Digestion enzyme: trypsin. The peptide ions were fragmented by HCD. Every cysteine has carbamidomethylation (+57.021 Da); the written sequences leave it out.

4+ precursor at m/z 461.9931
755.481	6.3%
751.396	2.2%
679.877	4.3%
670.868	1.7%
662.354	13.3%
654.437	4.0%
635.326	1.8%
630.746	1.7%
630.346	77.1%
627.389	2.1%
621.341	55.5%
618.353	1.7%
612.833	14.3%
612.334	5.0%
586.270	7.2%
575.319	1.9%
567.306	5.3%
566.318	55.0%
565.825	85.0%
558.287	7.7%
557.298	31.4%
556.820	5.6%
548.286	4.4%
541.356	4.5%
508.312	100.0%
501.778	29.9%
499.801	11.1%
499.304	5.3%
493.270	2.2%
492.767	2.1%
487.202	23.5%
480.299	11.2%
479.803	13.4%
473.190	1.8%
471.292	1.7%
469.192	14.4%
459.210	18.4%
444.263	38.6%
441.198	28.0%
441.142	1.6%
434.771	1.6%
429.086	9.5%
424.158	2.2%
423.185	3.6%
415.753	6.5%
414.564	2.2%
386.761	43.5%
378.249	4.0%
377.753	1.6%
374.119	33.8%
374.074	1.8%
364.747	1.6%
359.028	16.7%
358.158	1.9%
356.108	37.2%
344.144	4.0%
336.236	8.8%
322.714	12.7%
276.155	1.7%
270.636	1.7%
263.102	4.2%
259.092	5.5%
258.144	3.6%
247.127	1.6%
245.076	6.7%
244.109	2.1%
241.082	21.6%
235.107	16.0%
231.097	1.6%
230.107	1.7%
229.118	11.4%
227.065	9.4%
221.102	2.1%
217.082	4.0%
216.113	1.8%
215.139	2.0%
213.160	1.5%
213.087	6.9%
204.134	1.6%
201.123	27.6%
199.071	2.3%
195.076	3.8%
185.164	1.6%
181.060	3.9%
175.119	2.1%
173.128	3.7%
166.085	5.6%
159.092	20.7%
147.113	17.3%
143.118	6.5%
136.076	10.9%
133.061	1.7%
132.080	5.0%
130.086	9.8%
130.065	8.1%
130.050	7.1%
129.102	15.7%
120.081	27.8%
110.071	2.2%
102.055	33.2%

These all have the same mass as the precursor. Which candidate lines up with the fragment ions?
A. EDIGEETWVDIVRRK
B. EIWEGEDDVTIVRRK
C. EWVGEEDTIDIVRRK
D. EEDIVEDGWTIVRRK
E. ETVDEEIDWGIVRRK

D

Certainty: very high, 99%
Fragment assignments: {"147.11": "y1", "336.24": "y5++", "386.76": "y6++", "479.80": "y7++", "508.31": "y8++", "565.83": "y9++", "630.35": "y10++", "679.88": "y11++", "259.09": "b2", "374.12": "b3", "487.20": "b4", "586.27": "b5", "129.10": "y1-H2O", "130.09": "y1-NH3", "541.36": "y4-NH3", "654.44": "y5-NH3", "755.48": "y6-NH3", "377.75": "y6-H2O++", "378.25": "y6-NH3++", "471.29": "y7-NH3++", "499.30": "y8-H2O++", "499.80": "y8-NH3++", "556.82": "y9-H2O++", "621.34": "y10-H2O++", "670.87": "y11-H2O++", "241.08": "b2-H2O", "356.11": "b3-H2O", "469.19": "b4-H2O", "102.06": "a1", "231.10": "a2", "459.21": "a4", "185.16": "int. IV-CO", "201.12": "int. DI-CO", "213.16": "int. IV", "215.14": "int. TI", "216.11": "int. GW-CO", "217.08": "int. ED-CO", "227.07": "int. ED-H2O", "229.12": "int. DI", "244.11": "int. GW", "245.08": "int. ED", "344.14": "int. VED", "358.16": "int. EDI", "159.09": "Imm-W"}